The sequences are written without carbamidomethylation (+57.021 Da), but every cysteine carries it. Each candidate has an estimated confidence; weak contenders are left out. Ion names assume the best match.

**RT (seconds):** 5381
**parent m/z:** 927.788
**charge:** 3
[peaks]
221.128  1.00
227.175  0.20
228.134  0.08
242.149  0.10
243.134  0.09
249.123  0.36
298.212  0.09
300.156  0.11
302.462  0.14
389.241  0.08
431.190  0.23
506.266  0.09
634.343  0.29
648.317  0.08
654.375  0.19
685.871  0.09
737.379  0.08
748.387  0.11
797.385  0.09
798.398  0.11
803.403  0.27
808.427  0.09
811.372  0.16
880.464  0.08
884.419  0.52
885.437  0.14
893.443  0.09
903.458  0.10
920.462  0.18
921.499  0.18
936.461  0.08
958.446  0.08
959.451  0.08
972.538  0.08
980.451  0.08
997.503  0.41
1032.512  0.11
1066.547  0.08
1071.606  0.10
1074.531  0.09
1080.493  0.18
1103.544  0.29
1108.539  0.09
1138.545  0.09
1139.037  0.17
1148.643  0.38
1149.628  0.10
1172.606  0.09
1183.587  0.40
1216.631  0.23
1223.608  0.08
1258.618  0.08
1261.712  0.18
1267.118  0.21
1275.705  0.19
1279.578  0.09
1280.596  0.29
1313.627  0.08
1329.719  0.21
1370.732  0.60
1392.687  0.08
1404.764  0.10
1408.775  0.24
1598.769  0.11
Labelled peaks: 389.241 y3, 797.385 y6, 884.419 y7, 997.503 y8, 1183.587 y9, 1138.545 y19 2+, 1223.608 y21 2+, 1267.118 y22 2+, 249.123 b2, 506.266 b5, 1598.769 b15, 1074.531 b19 2+, 980.451 y16-NH3 2+, 1258.618 y22-NH3 2+, 959.451 b10-H2O, 221.128 a2, 228.134 internal-AVG, 300.156 internal-GLE, 1139.037 y19 2+ iso1
Peptide: TFSGLEAVGDHLEELWISYNMIEK
Estimated confidence: good, 90%
Formula: C126H189N29O40S; Calculated monoisotopic mass: 2780.3367 Da; Matched intensity: 37%; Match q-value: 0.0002; Measured neutral mass: 2780.342 Da; Residues whose order the peaks leave open: T1-F2, G4-L5, E6-L15, N20-M21, I22-K24

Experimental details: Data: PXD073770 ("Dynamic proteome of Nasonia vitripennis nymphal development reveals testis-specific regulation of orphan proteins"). The sample was prepared from Nasonia vitripennis. Protease: trypsin. MS used: Q Exactive HF.